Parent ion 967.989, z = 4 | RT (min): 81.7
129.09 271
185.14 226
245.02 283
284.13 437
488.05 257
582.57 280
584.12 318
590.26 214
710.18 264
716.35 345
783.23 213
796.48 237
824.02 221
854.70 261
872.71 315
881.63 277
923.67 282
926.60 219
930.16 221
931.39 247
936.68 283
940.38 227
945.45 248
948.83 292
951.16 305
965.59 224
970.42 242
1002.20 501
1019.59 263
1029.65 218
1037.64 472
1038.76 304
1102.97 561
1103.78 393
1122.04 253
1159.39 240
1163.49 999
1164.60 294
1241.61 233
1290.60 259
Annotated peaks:
ion	m/z
a2	185.14
y4	488.05
y13^2	710.18
y6	716.35
y8-H2O	926.60
y17-H2O^2	936.68
y17^2	945.45
y18^2	1002.20
y19^2	1037.64
y20^2	1102.97
y21^2	1159.39
b11-H2O or y22^2	1241.61
y12	1290.60
Plausible peptides: {"LVKVQLSNDFDEYIMAIEQTIKSGSDEVQ[Deamidated]VGQQR": 0.70, "LVKVQLSNDFDEYIMAIEQTIKSGSDEVQVGQQ[Deamidated]R": 0.10, "LVKVQLSNDFDEYIMAIEQTIKSGSDEVQVGQ[Deamidated]QR": 0.10}

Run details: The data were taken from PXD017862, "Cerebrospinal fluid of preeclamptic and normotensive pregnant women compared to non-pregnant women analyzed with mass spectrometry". The sample material stems from Homo sapiens. Sample details: material: cerebrospinal fluid. The enzyme used for digestion was trypsin. The instrument was Orbitrap Fusion Lumos, and the fragmentation method was HCD. Fragment tolerance: 0.5 m/z.